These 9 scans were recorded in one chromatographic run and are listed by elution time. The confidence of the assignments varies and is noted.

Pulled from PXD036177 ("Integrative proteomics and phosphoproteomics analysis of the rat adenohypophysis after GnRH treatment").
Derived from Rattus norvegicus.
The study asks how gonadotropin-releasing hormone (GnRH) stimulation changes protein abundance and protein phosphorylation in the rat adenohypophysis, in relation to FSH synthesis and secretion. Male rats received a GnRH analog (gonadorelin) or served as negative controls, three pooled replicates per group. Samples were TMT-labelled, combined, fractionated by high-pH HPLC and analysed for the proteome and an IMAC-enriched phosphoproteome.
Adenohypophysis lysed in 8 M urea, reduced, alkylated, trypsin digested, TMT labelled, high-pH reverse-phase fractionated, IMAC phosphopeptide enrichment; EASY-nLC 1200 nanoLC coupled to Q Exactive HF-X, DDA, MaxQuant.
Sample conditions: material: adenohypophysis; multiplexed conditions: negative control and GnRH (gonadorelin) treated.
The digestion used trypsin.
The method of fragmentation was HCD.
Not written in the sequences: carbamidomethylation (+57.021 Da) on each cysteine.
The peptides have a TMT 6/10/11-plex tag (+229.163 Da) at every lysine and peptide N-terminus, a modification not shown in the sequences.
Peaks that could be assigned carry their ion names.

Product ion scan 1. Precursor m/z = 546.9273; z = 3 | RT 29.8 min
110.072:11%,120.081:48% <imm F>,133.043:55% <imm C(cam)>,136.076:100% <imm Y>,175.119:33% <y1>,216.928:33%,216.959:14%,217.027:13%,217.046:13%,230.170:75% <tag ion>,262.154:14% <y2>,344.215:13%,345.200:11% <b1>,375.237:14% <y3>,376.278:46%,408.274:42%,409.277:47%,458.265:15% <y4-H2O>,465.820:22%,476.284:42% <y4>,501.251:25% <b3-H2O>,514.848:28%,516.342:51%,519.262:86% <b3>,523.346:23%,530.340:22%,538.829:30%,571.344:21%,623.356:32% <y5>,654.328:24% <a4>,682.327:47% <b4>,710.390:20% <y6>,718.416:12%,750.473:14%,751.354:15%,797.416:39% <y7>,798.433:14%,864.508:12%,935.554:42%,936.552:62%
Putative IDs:
1. DSSYCSSFTISR (secure, 99%)

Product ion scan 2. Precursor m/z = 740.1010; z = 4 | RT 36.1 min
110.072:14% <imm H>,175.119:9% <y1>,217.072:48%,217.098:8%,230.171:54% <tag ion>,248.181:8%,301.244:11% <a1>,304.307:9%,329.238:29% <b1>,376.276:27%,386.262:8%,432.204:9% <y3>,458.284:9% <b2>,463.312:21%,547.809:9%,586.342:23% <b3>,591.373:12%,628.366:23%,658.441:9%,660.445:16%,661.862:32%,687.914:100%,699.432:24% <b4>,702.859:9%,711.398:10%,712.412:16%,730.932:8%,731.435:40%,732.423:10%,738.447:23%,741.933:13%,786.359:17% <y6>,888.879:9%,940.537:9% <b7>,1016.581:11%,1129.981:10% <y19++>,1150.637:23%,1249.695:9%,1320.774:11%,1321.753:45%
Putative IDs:
1. VEQLPSGLEHDNLEAQCPEQPCR with a sodium ion in place of a proton (+21.982 Da); the site is not settled (uncertain, 40%)

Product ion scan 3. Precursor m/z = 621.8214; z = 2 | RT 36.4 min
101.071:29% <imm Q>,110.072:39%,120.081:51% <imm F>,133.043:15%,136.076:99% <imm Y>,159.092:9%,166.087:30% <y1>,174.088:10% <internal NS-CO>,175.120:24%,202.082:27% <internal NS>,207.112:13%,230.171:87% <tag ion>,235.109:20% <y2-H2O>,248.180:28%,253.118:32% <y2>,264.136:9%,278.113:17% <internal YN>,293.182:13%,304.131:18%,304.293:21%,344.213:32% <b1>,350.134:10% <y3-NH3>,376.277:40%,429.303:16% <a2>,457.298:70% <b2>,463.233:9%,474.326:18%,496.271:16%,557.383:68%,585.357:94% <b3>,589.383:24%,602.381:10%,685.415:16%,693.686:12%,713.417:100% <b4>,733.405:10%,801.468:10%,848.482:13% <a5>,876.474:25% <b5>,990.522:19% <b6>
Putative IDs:
1. NIQQYNSF (secure, 99%)

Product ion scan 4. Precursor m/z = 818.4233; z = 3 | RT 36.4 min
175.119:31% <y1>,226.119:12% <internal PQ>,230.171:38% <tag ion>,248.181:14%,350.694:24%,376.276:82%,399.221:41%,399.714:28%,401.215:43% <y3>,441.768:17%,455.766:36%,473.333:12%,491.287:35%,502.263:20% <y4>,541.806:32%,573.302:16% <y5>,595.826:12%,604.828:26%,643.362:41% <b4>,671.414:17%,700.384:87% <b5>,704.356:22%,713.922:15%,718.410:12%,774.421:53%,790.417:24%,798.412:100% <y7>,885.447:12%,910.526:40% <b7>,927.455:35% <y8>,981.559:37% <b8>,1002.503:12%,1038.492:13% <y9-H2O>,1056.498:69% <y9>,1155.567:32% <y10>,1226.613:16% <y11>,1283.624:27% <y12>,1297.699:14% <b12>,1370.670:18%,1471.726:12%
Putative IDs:
1. DLGQGPLATSGAVEEPQATPER picked at isotope +1 (secure, 99%)

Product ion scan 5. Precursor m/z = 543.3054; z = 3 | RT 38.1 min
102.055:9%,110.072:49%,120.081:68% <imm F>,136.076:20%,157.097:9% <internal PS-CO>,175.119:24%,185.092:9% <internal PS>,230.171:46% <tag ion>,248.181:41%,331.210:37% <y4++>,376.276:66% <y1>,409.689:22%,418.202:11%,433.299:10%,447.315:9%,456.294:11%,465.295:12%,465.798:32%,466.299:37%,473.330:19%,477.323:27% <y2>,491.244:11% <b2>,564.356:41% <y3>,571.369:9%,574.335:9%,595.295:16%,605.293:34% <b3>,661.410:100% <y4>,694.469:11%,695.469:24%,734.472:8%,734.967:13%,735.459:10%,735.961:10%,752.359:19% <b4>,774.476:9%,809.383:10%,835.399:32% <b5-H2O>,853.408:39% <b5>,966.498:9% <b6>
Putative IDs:
1. TCNFTLPSTK picked at isotope +1 (secure, 99%)

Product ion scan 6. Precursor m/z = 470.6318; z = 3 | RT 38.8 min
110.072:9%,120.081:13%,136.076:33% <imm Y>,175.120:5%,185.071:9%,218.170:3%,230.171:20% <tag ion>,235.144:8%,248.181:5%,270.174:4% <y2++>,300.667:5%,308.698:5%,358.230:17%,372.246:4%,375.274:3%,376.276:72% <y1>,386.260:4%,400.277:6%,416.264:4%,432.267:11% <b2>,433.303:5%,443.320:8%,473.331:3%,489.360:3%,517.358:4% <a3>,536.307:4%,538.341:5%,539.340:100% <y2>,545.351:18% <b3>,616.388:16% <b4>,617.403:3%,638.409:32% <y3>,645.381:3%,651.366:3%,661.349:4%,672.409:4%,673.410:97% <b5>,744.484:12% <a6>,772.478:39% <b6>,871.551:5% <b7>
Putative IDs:
1. TTIAGVVYK (secure, 99%)

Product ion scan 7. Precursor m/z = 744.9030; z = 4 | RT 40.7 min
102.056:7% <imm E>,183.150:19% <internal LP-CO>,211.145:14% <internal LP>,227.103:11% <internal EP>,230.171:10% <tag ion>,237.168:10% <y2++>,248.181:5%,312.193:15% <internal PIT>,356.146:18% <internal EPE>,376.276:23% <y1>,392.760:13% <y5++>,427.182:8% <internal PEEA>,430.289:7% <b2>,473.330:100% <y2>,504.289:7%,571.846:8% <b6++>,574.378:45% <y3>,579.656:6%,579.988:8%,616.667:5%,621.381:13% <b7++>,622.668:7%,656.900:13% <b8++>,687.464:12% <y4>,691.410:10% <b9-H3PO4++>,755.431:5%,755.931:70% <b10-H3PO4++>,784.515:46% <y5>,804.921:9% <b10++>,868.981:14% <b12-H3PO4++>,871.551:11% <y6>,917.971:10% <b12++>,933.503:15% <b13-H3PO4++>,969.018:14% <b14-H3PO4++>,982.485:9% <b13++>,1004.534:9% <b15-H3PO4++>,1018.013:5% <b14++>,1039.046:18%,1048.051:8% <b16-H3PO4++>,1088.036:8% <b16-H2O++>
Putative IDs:
1. SLPKEEVAS[+79.9663]EPEEAASPITPK (favoured, 70%)
2. S[+79.9663]LPKEEVASEPEEAASPITPK (outside chance, 15%)
The site of the modification is ambiguous.

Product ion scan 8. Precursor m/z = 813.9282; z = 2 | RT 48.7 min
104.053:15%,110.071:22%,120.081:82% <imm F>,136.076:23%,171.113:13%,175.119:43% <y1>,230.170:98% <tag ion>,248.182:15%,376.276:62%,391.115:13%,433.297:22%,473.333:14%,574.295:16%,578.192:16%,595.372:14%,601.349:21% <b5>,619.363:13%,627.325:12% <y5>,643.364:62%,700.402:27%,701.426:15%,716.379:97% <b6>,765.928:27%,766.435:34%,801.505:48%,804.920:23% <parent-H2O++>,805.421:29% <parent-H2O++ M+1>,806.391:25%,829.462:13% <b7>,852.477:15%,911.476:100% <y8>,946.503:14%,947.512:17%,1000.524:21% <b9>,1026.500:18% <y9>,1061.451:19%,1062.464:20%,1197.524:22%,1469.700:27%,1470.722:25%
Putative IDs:
1. GSGGLN[+0.9840]LGNFFASR (favoured, 70%)

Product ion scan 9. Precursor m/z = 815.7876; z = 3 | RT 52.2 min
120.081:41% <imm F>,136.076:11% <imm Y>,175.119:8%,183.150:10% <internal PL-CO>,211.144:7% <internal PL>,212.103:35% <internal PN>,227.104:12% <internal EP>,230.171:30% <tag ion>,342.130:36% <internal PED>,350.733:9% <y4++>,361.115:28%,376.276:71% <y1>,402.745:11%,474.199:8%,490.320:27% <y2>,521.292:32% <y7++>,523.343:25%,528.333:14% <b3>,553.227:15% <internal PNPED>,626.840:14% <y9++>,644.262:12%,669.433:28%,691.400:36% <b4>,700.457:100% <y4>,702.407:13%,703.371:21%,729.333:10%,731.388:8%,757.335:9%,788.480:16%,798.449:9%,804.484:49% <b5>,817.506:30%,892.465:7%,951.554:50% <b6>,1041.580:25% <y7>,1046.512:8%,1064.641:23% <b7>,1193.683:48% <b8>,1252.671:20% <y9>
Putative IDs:
1. GLQYLFLEPNPEDPLNK (secure, 99%)